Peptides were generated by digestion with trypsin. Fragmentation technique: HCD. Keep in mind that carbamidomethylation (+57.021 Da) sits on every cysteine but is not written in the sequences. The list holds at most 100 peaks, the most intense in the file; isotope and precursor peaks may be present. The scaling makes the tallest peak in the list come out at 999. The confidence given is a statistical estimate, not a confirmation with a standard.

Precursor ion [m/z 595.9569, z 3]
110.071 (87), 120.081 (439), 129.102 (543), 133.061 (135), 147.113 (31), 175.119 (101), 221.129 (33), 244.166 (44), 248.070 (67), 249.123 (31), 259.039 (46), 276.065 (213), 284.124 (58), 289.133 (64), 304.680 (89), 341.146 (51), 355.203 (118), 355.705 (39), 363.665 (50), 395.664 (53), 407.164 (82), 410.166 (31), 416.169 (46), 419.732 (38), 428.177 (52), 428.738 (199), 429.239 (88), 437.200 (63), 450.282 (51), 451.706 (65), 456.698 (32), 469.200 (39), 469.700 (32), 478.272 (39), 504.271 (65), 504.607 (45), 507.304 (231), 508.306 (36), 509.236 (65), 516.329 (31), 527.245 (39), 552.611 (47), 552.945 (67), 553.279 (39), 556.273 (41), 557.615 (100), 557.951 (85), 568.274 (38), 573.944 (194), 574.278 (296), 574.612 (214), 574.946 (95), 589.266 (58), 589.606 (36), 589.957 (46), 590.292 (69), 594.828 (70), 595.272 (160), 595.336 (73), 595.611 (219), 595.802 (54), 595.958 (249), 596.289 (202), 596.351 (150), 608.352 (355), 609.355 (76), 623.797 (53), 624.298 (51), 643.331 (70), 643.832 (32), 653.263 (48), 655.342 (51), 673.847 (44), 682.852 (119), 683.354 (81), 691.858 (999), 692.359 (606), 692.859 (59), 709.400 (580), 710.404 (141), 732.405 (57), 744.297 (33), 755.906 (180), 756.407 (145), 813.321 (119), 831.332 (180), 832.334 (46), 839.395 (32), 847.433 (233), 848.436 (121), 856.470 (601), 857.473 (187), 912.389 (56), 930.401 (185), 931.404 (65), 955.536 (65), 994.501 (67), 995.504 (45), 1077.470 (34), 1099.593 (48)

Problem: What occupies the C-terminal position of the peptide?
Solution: R, that is, arginine.

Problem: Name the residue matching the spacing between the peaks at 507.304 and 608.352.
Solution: Observed 101.048, residue mass 101.048, matched to threonine (T).

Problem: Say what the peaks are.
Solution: 175.119 y1, 450.282 y3, 507.304 y4, 608.352 y5, 304.680 y5++, 709.400 y6, 355.203 y6++, 856.470 y7, 428.738 y7++, 955.536 y8, 478.272 y8++, 1099.593 y10, 643.331 y12++, 691.858 y13++, 755.906 y14++, 504.271 y14+++, 557.615 y15+++, 276.065 b2, 744.297 b7, 831.332 b8, 416.169 b8++, 930.401 b9, 1077.470 b10, 419.732 y7-H2O++, 682.852 y13-H2O++, 813.321 b8-H2O, 407.164 b8-H2O++, 912.389 b9-H2O, 456.698 b9-H2O++, 248.070 a2, 589.957 precursor-H2O+++, 595.958 precursor+++, 221.129 int FT-CO, 249.123 int FT, 284.124 int PGE, 289.133 int CK, 341.146 int PGEG, 428.177 int PGEGS, 527.245 int PGEGSV, 120.081 immonium F, 355.705 y6++ isotope, 429.239 y7++ isotope, 504.607 y14+++ isotope, 508.306 y4 isotope, 557.951 y15+++ isotope, 590.292 precursor-H2O+++ isotope, 596.289 precursor+++ isotope, 609.355 y5 isotope, 643.832 y12++ isotope, 683.354 y13-H2O++ isotope, 692.359 y13++ isotope, 692.859 y13++ 2nd isotope, 710.404 y6 isotope, 756.407 y14++ isotope, 832.334 b8 isotope, 857.473 y7 isotope, 931.404 b9 isotope

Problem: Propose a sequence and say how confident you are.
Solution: DCKPGEGSVFTTGFKR
Match confidence: secure, 99%